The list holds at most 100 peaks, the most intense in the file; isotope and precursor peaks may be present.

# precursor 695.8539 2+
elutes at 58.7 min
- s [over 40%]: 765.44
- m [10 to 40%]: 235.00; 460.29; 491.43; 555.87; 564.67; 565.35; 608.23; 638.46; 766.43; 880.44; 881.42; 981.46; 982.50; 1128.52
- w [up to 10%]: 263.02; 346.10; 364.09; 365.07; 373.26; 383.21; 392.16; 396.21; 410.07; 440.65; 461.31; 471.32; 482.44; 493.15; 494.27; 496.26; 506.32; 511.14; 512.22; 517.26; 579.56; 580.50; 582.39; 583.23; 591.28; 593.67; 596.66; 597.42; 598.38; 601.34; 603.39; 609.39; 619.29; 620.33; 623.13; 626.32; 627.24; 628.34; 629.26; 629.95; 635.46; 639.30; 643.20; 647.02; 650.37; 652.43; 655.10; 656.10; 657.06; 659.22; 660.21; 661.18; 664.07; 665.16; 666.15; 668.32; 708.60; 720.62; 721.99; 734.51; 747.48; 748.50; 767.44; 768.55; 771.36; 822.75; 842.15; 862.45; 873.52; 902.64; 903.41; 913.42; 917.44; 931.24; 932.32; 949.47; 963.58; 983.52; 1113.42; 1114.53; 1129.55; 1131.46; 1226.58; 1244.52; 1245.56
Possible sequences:
1) DFFTDPAHSLLK 99%
Modifications: none | Elemental formula: C65H95N15O19 | Calculated mass: 1389.6929 Da | Explained intensity: 71% | Bond coverage: 11 of 11 | Protein's organism: Trypanosoma cruzi
Fragment assignments: 373.26 y3+, 460.29 y4+, 597.42 y5+, 668.32 y6+, 765.44 y7+, 383.21 y7++, 880.44 y8+, 981.46 y9+, 491.43 y9++, 1128.52 y10+, 564.67 y10++, 638.46 y11++, 263.02 b2+, 410.07 b3+, 511.14 b4+, 626.32 b5+, 931.24 b8+, 1131.46 b10+, 1244.52 b11+, 650.37 y6-H2O+, 747.48 y7-H2O+, 862.45 y8-H2O+, 555.87 y10-H2O++, 392.16 b3-H2O+, 493.15 b4-H2O+, 608.23 b5-H2O+, 1113.42 b10-H2O+, 1226.58 b11-H2O+, 235.00 a2+, 461.31 y4+ isotope, 494.27 b4-H2O+ isotope, 512.22 b4+ isotope, 598.38 y5+ isotope, 609.39 b5-H2O+ isotope, 748.50 y7-H2O+ isotope, 766.43 y7+ isotope, 881.42 y8+ isotope, 932.32 b8+ isotope, 982.50 y9+ isotope, 1129.55 y10+ isotope, 1245.56 b11+ isotope

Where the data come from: Sample from Trypanosoma cruzi Dm28c. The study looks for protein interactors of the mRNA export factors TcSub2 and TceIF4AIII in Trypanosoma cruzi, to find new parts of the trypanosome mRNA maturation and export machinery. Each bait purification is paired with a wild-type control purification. Sample conditions: strain: Dm28c; genotype: wild type. Proteolytic enzyme: trypsin. Spectrometer: LTQ Orbitrap XL ETD. Low-resolution MS/MS; allow 0.5 m/z on fragment masses.